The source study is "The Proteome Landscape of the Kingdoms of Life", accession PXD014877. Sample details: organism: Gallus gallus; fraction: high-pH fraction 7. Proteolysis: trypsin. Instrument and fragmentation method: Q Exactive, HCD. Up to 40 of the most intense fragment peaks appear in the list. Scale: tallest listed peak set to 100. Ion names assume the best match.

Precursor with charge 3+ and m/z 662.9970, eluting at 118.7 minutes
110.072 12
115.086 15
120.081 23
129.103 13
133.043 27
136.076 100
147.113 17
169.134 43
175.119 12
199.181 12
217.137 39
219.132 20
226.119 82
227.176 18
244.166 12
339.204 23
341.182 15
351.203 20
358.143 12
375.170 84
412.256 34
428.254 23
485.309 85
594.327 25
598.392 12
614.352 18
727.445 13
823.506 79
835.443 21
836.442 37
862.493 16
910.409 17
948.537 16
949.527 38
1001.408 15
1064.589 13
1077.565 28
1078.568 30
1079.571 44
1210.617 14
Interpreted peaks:
  147.113 y1+
  485.309 y4+
  598.392 y5+
  823.506 y7+
  412.256 y7++
  351.203 b4+
  594.327 b7+
  129.103 y1-H2O+
  339.204 int. PQI
  133.043 immonium C(cam)
  136.076 immonium Y
Shortlist:
1. PGPVTAASC[Carbamidomethyl]C[Carbamidomethyl]YPQIPLQK (prob. 90%)
Modifications: carbamidomethylation on C9 and carbamidomethylation on C10 | Elemental formula: C87H139N23O26S2 | Error: -0.6 ppm | Matched intensity: 37% | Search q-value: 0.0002 | Protein: ATP-dependent RNA helicase (DDX51, A0A8V1A5D6) | Stretches of unproven order: P1-V4, T5-A7, S8-Y11, P12-Q13, P15-Q17